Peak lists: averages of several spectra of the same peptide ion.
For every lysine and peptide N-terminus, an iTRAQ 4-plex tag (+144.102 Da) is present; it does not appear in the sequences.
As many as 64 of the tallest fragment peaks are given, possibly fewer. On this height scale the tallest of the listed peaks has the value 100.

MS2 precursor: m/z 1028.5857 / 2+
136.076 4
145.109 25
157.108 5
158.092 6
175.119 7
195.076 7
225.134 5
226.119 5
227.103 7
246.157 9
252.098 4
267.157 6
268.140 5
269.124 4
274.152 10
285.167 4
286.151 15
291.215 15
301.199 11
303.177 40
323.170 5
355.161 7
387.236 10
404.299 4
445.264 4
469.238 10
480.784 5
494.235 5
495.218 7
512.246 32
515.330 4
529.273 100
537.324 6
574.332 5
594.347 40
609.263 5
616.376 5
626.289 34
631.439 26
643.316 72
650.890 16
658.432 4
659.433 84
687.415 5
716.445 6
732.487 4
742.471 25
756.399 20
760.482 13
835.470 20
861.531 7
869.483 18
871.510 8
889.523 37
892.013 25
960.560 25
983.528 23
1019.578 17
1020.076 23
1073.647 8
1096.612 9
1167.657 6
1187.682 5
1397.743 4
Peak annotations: 145.109: cleaved tag, 157.108: y1-H2O, 158.092: y1-NH3, 175.119: y1, 227.103: int PE, 246.157: a1, 274.152: b1, 285.167: y2-H2O, 286.151: y2-NH3, 303.177: y2, 355.161: int PEQ, 387.236: b2, 512.246: y4-NH3, 529.273: y4, 537.324: b7++, 574.332: int KTEA, 594.347: b8++, 616.376: int IKTE, 626.289: y5-NH3, 631.439: a3, 643.316: y5, 650.890: b9++, 659.433: b3, 732.487: a4, 742.471: b4-H2O, 756.399: y6, 760.482: b4, 835.470: y13++, 861.531: a5, 869.483: y7, 871.510: b5-H2O, 889.523: b5, 892.013: y14++, 960.560: b6, 983.528: y8, 1019.578: parent-H2O++, 1020.076: parent-NH3++, 1073.647: b7, 1096.612: y9, 1167.657: y10, 1187.682: b8, 1397.743: y12
First choice: EIKTEALNLINPEQR (prob. 99%)
Formula: C84[13C]6H154N24[15N]2O28 | Calculated monoisotopic mass: 2055.1568 Da | Bond coverage: 13 of 14

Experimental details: The sample derives from Plasmodium falciparum. Fragmentation: HCD.